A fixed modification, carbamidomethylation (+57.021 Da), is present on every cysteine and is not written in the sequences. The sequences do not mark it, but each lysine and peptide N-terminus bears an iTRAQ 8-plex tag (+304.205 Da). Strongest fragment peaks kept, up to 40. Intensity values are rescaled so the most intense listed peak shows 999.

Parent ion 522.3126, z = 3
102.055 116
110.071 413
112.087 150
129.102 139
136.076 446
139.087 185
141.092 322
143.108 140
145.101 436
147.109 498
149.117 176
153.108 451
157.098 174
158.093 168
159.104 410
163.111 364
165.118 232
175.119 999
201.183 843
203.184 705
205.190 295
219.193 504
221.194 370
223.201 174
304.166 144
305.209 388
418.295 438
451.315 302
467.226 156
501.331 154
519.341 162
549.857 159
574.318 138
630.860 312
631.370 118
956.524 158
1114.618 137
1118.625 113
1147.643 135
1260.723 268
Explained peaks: 175.119 is y1+; 304.166 is y2+; 467.226 is y3+; 1147.643 is y6+; 574.318 is y6++; 418.295 is b1+; 519.341 is b2+; 549.857 is b4++; 158.093 is y1-NH3+; 501.331 is b2-H2O+; 102.055 is imm(E); 112.087 is imm(R-NH3); 136.076 is imm(Y)
Peptide candidates:
1. LTFKYER (confidence 0.98)
Formula: C59[13C]14H117N17[15N]2O18; Monoisotopic mass: 1563.9234 Da; Precursor error: -4.8 ppm; Intensity explained: 28%; Bonds covered: 5 of 6

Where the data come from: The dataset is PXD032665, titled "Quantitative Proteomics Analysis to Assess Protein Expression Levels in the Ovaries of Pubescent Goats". Sample origin: Capra hircus. Experimental condition: strain: Anhui white goat; material: ovary; itraq mix: prepubertal and pubertal ovaries. Digested with trypsin. MS/MS acquired on Q Exactive HF.